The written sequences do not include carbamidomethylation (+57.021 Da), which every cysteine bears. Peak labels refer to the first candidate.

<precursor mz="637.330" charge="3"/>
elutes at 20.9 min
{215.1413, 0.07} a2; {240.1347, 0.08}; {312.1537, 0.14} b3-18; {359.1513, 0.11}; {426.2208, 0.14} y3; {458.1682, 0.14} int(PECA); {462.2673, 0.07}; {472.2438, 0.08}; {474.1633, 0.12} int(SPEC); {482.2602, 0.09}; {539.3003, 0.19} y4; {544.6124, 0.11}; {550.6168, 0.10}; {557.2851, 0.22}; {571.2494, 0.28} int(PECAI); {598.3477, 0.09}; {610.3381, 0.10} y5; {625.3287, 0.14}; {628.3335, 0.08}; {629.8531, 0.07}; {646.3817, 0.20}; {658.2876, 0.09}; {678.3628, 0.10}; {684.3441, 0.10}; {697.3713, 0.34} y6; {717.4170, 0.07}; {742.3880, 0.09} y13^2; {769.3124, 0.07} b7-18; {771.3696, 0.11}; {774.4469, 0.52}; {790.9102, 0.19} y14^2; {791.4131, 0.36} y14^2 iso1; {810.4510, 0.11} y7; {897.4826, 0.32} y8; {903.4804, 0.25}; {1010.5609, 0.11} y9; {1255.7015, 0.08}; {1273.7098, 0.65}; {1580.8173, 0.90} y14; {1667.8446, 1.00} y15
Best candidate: ELSPECAIISISALHNR (99%)
Modifications: only the fixed ones; Chemical formula: C81H136N24O27S; Calculated monoisotopic mass: 1908.9727 Da; Cleavages seen: 10 of 16; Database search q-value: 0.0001; Protein: Small ribosomal subunit biogenesis GTPase RsgA (rsgA, B2UNU0); Organism: Akkermansia muciniphila; Precursor neutral mass: 1908.968 Da; Stretches of unproven order: E1-L2, E5-I8, H15-R17

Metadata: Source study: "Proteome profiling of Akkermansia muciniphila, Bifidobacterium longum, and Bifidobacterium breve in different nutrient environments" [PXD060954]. The sample analysed here came from Akkermansia muciniphila ATCC BAA-835. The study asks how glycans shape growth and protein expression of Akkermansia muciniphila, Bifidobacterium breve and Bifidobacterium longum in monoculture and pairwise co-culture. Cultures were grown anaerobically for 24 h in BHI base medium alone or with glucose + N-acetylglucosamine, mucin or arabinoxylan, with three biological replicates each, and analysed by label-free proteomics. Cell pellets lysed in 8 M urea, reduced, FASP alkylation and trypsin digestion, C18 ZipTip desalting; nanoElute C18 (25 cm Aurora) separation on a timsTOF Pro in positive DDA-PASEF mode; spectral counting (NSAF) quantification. Sample conditions: strain: ATCC BAA-835; treatment: monoculture; medium: BHI base medium; material: cell pellet; time: 24 h. For digestion, trypsin was used. Data acquired on timsTOF Pro.